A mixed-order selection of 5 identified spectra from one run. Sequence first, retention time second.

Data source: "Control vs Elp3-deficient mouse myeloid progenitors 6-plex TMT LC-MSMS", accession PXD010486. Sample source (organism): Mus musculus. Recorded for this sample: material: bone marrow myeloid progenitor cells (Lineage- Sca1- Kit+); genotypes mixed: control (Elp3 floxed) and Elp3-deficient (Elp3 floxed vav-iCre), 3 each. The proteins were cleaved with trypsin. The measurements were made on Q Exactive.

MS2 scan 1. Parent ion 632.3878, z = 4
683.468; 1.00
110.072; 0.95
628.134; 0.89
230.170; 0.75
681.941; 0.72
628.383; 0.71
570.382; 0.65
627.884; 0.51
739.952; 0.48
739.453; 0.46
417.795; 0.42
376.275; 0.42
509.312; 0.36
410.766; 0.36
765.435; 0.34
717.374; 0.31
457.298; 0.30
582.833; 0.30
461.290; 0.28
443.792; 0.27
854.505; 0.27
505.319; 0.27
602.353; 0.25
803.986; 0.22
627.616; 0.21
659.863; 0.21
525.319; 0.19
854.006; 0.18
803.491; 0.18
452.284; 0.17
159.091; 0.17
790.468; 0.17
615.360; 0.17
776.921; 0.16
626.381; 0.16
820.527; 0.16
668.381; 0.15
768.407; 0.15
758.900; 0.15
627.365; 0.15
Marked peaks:
y1 +K(+229.16)	376.275
y3++ +TK(+229.16)	417.795
y8++	681.941
y9++ +N(+0.98)	739.453
y10++ +Q	803.491
y11++ +T	854.006
y12+++ +H	615.360
b2 +(+229.16)-VQ	457.298
b3 +L	570.382
b4 +L	683.468
b5 +H	820.527
b5++	410.766
b6++ +T	461.290
b7++ +Q	525.319
b8++ +N(+0.98)	582.833
b6-H2O++	452.284
precursor-H2O++++	627.884
precursor-NH3++++	628.134
immonium H	110.072
whole tag	230.170
precursor-NH3++++ M+1	628.383
y9++ M+1	739.952
y10++ M+1	803.986
y11++ M+1	854.505
Best match: (+229.16)-VQLLHTQN(+0.98)TSLINTK(+229.16)K(+229.16)
Match confidence: confident
Recorded at 74.2 min

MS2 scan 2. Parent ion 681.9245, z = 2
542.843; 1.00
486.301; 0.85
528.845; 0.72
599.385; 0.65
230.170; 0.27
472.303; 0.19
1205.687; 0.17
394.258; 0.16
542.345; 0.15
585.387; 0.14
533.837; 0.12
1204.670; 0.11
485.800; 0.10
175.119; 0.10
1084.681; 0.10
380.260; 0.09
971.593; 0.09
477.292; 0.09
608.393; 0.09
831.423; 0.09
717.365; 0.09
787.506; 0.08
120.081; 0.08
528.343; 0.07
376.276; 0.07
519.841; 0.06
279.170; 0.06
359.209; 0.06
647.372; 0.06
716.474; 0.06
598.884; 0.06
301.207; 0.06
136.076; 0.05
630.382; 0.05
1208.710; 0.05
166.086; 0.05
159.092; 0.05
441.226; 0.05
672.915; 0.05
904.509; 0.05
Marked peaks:
y1 +F	166.086
y2 +I	279.170
y6	647.372
b1 +(+229.16)-E	359.209
b2 +K(+229.16)	716.474
b3 +A	787.506
b5 +PS	971.593
b5++	486.301
b6 +I	1084.681
b6++	542.843
b7++ +I	599.385
b5-H2O++	477.292
b6-H2O++	533.837
precursor-H2O++	672.915
immonium F	120.081
whole tag	230.170
Best match: (+229.16)-EK(+229.16)APSIIF
Match confidence: confident
Recorded at 83.4 min

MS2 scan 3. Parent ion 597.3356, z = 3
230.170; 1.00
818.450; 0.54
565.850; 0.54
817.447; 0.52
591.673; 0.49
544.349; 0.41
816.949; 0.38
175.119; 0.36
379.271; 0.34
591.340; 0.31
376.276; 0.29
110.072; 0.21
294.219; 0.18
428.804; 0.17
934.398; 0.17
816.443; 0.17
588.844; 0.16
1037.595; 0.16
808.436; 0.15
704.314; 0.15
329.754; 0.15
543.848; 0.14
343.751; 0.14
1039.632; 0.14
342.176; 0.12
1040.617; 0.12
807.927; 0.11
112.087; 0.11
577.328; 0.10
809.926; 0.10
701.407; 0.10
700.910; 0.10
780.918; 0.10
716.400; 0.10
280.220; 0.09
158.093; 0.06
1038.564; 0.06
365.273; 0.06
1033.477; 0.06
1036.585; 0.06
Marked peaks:
y1 +R	175.119
y6	704.314
y8 +TE	934.398
y9 +V	1033.477
b1++ +(+229.16)-K(+229.16)	294.219
b2++ +V	343.751
b3++ +A	379.271
b4++ +V	428.804
b6++ +TE	543.848
b9++ +GC(+57.02)Q	716.400
b11++ +PS	808.436
y1-NH3	158.093
y3-NH3	342.176
precursor-H2O+++	591.340
precursor-NH3+++	591.673
immonium R-NH3	112.087
whole tag	230.170
Best match: (+229.16)-K(+229.16)VAVTEGC(+57.02)QPSR
Match confidence: confident
Recorded at 40.3 min

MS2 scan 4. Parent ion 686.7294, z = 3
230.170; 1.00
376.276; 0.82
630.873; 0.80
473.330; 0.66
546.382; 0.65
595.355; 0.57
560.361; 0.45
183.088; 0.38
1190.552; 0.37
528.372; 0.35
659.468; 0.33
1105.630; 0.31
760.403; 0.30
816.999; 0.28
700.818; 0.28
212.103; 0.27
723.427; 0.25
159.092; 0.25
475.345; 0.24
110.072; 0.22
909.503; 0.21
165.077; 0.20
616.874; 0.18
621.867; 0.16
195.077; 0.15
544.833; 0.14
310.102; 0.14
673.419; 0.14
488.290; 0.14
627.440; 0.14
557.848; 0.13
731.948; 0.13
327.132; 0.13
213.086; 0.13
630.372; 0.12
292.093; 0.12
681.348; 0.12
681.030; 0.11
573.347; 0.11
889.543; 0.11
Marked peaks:
y1 +K(+229.16)	376.276
y2 +P	473.330
y3 +S	560.361
y4 +Y	723.427
y5 +W	909.503
y7 +PV	1105.630
y8++ +K(+229.16)	731.948
y10++ +GL	816.999
b2 +NP	212.103
b3 +D	327.132
b2-NH3	195.077
b3-NH3	310.102
int(GLK(+229.16))	528.372
int(VGLK(+229.16))	627.440
immonium W	159.092
whole tag	230.170
Best match: NPDVGLK(+229.16)PVWYSPK(+229.16)
Match confidence: confident
Recorded at 77.2 min

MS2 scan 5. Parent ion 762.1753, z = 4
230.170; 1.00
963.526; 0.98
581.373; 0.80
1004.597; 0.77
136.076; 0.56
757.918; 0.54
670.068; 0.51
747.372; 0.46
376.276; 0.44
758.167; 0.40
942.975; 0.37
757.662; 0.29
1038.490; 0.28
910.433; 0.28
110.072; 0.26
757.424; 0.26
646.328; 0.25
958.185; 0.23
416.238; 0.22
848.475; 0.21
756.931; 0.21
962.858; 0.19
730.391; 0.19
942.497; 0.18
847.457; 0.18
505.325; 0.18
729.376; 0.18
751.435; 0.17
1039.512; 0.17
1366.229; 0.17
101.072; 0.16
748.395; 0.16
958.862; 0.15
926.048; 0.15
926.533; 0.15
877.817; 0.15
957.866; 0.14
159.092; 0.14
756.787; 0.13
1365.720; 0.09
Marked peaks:
y1 +K(+229.16)	376.276
y2 +E	505.325
y5++ +WIK(+229.16)	581.373
y10++	1004.597
y10+++	670.068
b2 +(+229.16)-AD	416.238
b4 +TQ(+0.98)	646.328
b5 +T	747.372
b6 +Y	910.433
b7 +Q	1038.490
b12++	942.975
b5-H2O	729.376
precursor-H2O++++	757.662
precursor-NH3++++	757.918
int(PYNK(+229.16)D)	847.457
immonium Q	101.072
immonium Y	136.076
immonium W	159.092
whole tag	230.170
precursor-NH3++++ M+1	758.167
Best match: (+229.16)-ADTQ(+0.98)TYQPYNK(+229.16)DWIK(+229.16)EK(+229.16)
Match confidence: confident
Recorded at 72.0 min